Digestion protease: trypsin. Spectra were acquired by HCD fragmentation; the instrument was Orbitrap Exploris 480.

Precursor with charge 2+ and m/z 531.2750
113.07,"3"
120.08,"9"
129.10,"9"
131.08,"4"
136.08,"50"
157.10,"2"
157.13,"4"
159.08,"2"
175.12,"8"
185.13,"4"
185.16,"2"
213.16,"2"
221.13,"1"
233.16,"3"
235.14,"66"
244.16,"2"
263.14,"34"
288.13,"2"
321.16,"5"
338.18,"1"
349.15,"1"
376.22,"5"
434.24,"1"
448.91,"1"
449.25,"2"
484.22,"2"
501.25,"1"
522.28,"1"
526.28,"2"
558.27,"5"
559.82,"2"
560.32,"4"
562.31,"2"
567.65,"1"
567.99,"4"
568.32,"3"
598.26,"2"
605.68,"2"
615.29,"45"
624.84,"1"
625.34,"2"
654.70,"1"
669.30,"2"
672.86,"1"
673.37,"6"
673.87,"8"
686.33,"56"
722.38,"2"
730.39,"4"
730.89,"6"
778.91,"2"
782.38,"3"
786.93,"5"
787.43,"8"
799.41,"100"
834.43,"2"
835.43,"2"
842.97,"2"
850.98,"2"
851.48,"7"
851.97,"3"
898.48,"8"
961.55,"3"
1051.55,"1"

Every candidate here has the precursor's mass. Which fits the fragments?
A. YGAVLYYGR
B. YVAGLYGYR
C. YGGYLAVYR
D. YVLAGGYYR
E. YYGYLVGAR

D, namely YVLAGGYYR. b and y ion matches: 3 for A, 6 for B, 3 for C, 10 for D and 2 for E.

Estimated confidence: 0.99
Labelled peaks: 136.08 imm. Y; 157.13 int. LA-CO; 175.12 y1; 185.13 int. LA; 185.16 int. VL-CO; 213.16 int. VL; 235.14 a2; 263.14 b2; 321.16 y2-NH3; 338.18 y2; 349.15 int. AGGY; 376.22 b3; 484.22 y3-NH3; 501.25 y3; 558.27 y4; 598.26 y5-NH3; 615.29 y5; 669.30 y6-NH3; 686.33 y6; 782.38 y7-NH3; 799.41 y7; 898.48 y8